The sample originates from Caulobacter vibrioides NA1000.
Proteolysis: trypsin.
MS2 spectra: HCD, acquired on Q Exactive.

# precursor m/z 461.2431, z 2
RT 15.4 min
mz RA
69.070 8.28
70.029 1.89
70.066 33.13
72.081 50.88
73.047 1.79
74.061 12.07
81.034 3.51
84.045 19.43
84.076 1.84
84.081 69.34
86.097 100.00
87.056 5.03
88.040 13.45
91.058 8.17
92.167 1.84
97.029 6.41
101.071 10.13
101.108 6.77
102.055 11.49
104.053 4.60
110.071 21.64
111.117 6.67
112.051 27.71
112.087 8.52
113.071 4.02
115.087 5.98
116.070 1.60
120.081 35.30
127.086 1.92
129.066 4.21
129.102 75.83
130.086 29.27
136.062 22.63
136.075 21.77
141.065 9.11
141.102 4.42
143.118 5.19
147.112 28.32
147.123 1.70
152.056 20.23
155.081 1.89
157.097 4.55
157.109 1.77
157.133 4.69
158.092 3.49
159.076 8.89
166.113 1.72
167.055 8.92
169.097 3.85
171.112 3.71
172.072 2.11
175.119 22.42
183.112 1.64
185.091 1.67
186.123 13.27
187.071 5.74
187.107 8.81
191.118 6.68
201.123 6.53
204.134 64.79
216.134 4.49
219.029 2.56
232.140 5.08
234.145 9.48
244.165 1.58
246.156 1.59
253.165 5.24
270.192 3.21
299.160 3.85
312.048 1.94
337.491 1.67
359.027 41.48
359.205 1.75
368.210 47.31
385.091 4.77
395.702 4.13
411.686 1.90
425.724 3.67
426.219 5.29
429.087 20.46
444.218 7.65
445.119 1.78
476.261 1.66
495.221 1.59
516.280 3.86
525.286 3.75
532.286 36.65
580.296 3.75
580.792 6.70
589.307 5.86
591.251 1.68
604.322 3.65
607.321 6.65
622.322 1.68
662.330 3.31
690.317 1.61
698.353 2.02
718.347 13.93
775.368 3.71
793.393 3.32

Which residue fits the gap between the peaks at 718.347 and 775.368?
The peaks are 57.021 apart, matching glycine (G) with residue mass 57.021.

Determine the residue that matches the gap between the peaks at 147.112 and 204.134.
The distance between the peaks is 57.022, which fits the residue mass of glycine (G), 57.021.

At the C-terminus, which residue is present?
That is lysine (K).

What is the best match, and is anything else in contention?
{"ADIRFDGK": 0.98}

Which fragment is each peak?
imm(K-NH3) at 84.08, imm(L/I) at 86.10, imm(D) at 88.04, imm(K) at 101.11, imm(R-NH3) at 112.09, imm(F) at 120.08, y1-H2O at 129.10, y1-NH3 at 130.09, y1 at 147.11, a2 at 159.08, y2-H2O at 186.12, b2 at 187.07, y2-NH3 at 187.11, y2 at 204.13, y6-H2O++ at 359.21, y6++ at 368.21, y7++ at 425.72, int DIRF at 532.29, y5-H2O at 604.32, y5 at 622.32, b6 at 718.35, b7 at 775.37

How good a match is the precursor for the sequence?
The error is +0.1 ppm relative to the theoretical m/z of 461.2431.

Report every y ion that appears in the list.
y1, y2, y5, y6 and y7.

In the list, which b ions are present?
b2, b6 and b7.